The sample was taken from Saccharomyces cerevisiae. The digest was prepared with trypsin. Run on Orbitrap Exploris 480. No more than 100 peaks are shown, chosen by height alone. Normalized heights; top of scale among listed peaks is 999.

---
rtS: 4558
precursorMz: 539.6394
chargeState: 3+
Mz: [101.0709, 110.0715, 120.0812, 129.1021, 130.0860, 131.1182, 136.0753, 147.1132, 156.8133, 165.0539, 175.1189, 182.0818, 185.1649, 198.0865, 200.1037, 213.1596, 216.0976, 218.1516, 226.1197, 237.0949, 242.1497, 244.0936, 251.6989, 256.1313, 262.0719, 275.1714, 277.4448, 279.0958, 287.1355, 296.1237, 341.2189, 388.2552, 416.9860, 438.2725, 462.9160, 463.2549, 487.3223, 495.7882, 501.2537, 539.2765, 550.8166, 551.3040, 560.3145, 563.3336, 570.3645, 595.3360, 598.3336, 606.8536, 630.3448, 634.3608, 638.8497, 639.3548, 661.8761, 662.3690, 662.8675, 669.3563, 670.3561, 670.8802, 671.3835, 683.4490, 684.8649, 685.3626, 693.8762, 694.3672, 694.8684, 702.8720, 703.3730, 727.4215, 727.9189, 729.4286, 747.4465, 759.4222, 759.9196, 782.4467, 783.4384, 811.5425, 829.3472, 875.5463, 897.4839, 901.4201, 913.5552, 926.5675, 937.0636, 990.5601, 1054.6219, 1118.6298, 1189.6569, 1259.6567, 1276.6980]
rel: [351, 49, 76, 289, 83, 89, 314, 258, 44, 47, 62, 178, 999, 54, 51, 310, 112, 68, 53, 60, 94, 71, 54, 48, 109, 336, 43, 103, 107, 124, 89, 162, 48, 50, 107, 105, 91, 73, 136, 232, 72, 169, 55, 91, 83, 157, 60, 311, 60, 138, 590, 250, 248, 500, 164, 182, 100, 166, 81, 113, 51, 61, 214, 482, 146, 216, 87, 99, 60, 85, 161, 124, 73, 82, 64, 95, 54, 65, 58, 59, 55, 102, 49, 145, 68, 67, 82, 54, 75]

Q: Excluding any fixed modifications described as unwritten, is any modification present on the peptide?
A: Yep: oxidation on M10.

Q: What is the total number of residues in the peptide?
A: 15 residues in total.

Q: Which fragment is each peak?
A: 147.1132 -> y1 | 218.1516 -> y2 | 275.1714 -> y3 | 388.2552 -> y4 | 487.3223 -> y5 | 634.3608 -> y6 | 747.4465 -> y7 | 875.5463 -> y8 | 438.2725 -> y8^2+ | 990.5601 -> y9 | 495.7882 -> y9^2+ | 1118.6298 -> y10 | 1189.6569 -> y11 | 595.3360 -> y11^2+ | 1276.6980 -> y12 | 638.8497 -> y12^2+ | 702.8720 -> y13^2+ | 759.4222 -> y14^2+ | 213.1596 -> b2 | 341.2189 -> b3 | 129.1021 -> y1-H2O | 130.0860 -> y1-NH3 | 570.3645 -> y6-CH4SO | 683.4490 -> y7-CH4SO | 811.5425 -> y8-CH4SO | 926.5675 -> y9-CH4SO | 1054.6219 -> y10-CH4SO | 550.8166 -> y10-H2O^2+ | 551.3040 -> y10-NH3^2+ | 563.3336 -> y11-CH4SO^2+ | 1259.6567 -> y12-NH3 | 606.8536 -> y12-CH4SO^2+ | 630.3448 -> y12-NH3^2+ | 670.8802 -> y13-CH4SO^2+ | 693.8762 -> y13-H2O^2+ | 694.3672 -> y13-NH3^2+ | 727.4215 -> y14-CH4SO^2+ | 185.1649 -> a2 | 198.0865 -> int QS-H2O | 200.1037 -> int AQ | 216.0976 -> int QS | 242.1497 -> int LQ | 244.0936 -> int QD | 287.1355 -> int QSA | 101.0709 -> immonium Q | 639.3548 -> y12^2+ iso1 | 671.3835 -> y13-CH4SO^2+ iso1 | 694.8684 -> y13-NH3^2+ iso1 | 703.3730 -> y13^2+ iso1 | 727.9189 -> y14-CH4SO^2+ iso1 | 759.9196 -> y14^2+ iso1

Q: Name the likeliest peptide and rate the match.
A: VLQSAQDKLM[Oxidation]VIGAK
How sure: 0.99

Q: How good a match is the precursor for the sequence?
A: By calculation the m/z is 539.6395, which means an error of -0.2 ppm.